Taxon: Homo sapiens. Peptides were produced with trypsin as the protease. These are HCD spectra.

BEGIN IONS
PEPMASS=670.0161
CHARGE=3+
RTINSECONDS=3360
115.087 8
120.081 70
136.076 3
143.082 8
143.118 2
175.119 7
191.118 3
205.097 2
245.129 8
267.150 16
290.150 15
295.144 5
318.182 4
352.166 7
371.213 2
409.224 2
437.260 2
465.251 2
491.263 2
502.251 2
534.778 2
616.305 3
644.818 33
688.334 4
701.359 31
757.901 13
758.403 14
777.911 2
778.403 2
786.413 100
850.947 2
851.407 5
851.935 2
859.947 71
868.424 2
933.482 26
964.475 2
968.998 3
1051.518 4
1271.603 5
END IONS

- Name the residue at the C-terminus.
  Residue: arginine (R).

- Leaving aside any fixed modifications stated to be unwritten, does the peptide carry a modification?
  No, none to report.

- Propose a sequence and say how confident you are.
  1. AAFFGLLGYSLYWMGRR - 0.99

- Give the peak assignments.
  115.087 = a2, 120.081 = immonium F, 136.076 = immonium Y, 143.082 = b2, 175.119 = y1, 205.097 = int. FG, 267.150 = int. FF-CO, 290.150 = b3, 295.144 = int. FF, 318.182 = int. FGL, 352.166 = int. FFG, 371.213 = y3-NH3, 465.251 = int. FFGL, 491.263 = y7^2, 502.251 = y4-NH3, 534.778 = y8^2, 616.305 = y9^2, 644.818 = y10^2, 688.334 = y5-NH3, 701.359 = y11^2, 757.901 = y12^2, 758.403 = y12^2 isotope, 786.413 = y13^2, 850.947 = y14-H2O^2, 851.407 = y6-NH3, 859.947 = y14^2, 868.424 = y6, 933.482 = y15^2, 964.475 = y7-NH3, 968.998 = y16^2, 1051.518 = y8-NH3, 1271.603 = y10-NH3